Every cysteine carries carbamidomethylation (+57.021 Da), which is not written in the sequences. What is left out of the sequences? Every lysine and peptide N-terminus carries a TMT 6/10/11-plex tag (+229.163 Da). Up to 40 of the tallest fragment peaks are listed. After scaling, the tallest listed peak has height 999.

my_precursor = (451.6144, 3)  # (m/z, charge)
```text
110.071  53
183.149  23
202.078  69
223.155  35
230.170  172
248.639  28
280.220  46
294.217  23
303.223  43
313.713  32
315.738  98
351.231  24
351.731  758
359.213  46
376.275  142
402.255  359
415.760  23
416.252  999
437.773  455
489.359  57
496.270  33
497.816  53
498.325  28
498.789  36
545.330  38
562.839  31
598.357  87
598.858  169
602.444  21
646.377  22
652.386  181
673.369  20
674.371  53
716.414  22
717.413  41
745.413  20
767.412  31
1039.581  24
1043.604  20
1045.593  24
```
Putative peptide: EHASPLLK
Probability: 0.70
Alternative assignments: anything else [0.30]
Neutral mass: 1351.821 Da
Peak labels:
230.170	cleaved tag
376.275	y1
489.359	y2
497.816	y7^2
110.071	Imm-H
359.213	b1
496.270	b2
248.639	b2^2
602.444	y3

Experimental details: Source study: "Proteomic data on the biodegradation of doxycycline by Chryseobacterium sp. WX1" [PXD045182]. The biological material was derived from Chryseobacterium sp. P567. Conditions of this sample: strain: WX1; material: cells; time: 24 h; medium: doxycycline degradation medium. Digested with trypsin. How were the spectra acquired? On Orbitrap Exploris 480, using HCD.